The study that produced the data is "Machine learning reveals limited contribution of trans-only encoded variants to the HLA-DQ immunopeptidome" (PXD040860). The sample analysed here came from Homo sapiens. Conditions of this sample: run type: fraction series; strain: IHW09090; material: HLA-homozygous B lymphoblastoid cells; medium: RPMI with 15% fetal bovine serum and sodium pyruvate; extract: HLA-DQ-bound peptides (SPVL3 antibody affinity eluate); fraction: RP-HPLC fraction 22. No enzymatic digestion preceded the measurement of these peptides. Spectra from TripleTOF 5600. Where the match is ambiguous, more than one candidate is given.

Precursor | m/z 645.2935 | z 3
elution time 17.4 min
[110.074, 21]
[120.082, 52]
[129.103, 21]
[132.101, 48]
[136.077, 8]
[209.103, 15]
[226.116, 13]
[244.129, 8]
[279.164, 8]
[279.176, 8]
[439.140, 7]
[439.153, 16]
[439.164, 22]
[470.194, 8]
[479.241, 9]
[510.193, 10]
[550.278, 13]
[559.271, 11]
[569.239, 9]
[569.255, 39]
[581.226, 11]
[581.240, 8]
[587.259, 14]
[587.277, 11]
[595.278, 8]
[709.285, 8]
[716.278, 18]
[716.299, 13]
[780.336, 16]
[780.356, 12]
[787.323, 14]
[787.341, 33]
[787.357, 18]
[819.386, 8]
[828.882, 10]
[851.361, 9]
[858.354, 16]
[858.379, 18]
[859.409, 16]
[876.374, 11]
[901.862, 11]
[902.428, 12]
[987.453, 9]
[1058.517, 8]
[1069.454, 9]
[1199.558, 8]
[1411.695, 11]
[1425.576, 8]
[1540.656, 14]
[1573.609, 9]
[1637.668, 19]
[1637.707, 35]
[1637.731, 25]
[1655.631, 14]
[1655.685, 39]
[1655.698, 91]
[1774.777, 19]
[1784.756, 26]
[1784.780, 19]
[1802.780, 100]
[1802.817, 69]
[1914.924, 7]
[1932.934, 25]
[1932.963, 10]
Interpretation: EDDKVM(+15.99)AAAQAAHADDFI (confidence 90%)
Calculated monoisotopic mass: 1932.8524 Da | Precursor mass error: +3.3 ppm | Matched intensity: 48% | Backbone bonds with an ion: 7 of 17 | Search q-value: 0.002 | Protein match: Antigen peptide transporter 2 (TAP2, Q03519) | Protein positions: 572-589 | Protein's organism: Homo sapiens | Stretches of unproven order: E1-V5, M6-A8, A11-D15
Interpreted peaks: 1802.780 -> b17; 1655.698 -> b16; 120.082 -> immonium F; 132.101 -> y1; 569.255 -> b5-18; 1784.756 -> b17-18; 110.074 -> immonium H; 1774.777 -> a17; 1637.668 -> b16-18; 858.354 -> b8-18; 439.153 -> HADD internal; 859.409 -> y8; 209.103 -> AH internal; 787.323 -> b7-18; 1540.656 -> b15; 587.259 -> b5; 716.299 -> b6-18; 876.374 -> b8; 559.271 -> a5; 987.453 -> y9; 244.129 -> DK internal; 1199.558 -> b12-18; 470.194 -> b4-18